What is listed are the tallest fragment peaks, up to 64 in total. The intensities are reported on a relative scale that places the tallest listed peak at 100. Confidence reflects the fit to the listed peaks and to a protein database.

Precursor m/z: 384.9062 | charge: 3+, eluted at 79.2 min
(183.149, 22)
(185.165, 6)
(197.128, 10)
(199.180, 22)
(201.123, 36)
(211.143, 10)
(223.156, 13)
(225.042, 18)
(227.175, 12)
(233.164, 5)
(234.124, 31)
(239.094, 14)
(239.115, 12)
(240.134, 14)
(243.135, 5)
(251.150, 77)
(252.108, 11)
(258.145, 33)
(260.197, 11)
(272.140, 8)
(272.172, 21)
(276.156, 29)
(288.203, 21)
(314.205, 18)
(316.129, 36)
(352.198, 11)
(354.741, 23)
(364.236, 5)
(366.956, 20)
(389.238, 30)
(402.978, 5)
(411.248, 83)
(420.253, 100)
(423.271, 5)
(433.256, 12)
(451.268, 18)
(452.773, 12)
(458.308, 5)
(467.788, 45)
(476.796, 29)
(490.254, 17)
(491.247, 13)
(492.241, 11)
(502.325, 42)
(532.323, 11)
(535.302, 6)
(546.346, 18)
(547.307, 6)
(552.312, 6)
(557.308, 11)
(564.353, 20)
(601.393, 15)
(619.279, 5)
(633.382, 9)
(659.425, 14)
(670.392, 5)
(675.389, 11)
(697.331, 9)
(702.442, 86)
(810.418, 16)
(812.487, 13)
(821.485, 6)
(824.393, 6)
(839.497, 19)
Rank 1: SLIHTVLLQ(+0.98)K (99%)
Mass error: +4.6 ppm | Explained intensity: 60% | Bond coverage: 7 of 9 | Protein's organism: Homo sapiens | Stretches of unproven order: S1-L2, Q9-K10
Fragment annotation: 276.156 (y2), 389.238 (y3), 502.325 (y4), 601.393 (y5), 702.442 (y6), 839.497 (y7), 420.253 (y7++), 476.796 (y8++), 201.123 (b2), 314.205 (b3), 451.268 (b4), 552.312 (b5), 258.145 (y2-H2O), 821.485 (y7-H2O), 411.248 (y7-H2O++), 467.788 (y8-H2O++), 433.256 (b4-H2O), 423.271 (a4), 199.180 (internal-LI-CO), 223.156 (internal-IH-CO), 227.175 (internal-LI), 239.115 (internal-HT), 243.135 (internal-LQ(+0.98)), 251.150 (internal-IH), 352.198 (internal-IHT), 364.236 (internal-LIH)

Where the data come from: Source species: Homo sapiens. Recorded for this sample: run type: fraction series; material: cell lysate tryptic digest; method: 2D SCX-RP UHPLC-MS/MS, long gradients; fraction: SCX 100 mM salt step. The sample was digested using trypsin. Fragmentation = HCD.